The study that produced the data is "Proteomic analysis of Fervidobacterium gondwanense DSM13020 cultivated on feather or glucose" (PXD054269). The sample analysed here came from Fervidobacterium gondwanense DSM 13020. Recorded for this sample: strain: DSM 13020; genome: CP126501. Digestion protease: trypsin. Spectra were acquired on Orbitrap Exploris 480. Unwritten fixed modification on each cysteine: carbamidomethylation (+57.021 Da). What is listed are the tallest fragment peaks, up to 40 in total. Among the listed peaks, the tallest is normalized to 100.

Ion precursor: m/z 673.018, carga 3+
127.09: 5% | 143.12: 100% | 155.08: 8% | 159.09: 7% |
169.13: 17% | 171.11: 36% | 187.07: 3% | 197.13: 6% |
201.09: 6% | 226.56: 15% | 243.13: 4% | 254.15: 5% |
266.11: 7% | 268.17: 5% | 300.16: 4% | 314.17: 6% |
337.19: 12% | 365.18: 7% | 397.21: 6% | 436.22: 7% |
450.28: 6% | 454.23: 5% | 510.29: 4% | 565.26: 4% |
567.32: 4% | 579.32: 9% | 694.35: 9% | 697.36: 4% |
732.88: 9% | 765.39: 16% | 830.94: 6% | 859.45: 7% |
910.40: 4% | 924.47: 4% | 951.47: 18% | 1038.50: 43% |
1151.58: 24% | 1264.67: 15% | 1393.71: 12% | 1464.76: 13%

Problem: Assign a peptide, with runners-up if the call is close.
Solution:
  GLEGPVAELLSWADEFRK - 99%

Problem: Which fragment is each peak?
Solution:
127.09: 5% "GP-CO internal" | 143.12: 100% "a2" | 155.08: 8% "GP internal" | 159.09: 7% "imm. W" |
169.13: 17% "PV-CO internal" | 171.11: 36% "b2" | 187.07: 3% "EG internal" | 197.13: 6% "PV internal" |
201.09: 6% "AE internal" | 226.56: 15% "n/a" | 243.13: 4% "LE internal" | 254.15: 5% "GPV internal" |
266.11: 7% "n/a" | 268.17: 5% "PVA internal" | 300.16: 4% "b3" | 314.17: 6% "AEL internal" |
337.19: 12% "n/a" | 365.18: 7% "n/a" | 397.21: 6% "LEGP internal" | 436.22: 7% "b5-H2O" |
450.28: 6% "y3" | 454.23: 5% "b5" | 510.29: 4% "PVAEL internal" | 565.26: 4% "n/a" |
567.32: 4% "n/a" | 579.32: 9% "y4" | 694.35: 9% "y5" | 697.36: 4% "y11 2+" |
732.88: 9% "y12 2+" | 765.39: 16% "y6" | 830.94: 6% "y14 2+" | 859.45: 7% "y15 2+" |
910.40: 4% "n/a" | 924.47: 4% "n/a" | 951.47: 18% "y7" | 1038.50: 43% "y8" |
1151.58: 24% "y9" | 1264.67: 15% "y10" | 1393.71: 12% "y11" | 1464.76: 13% "y12"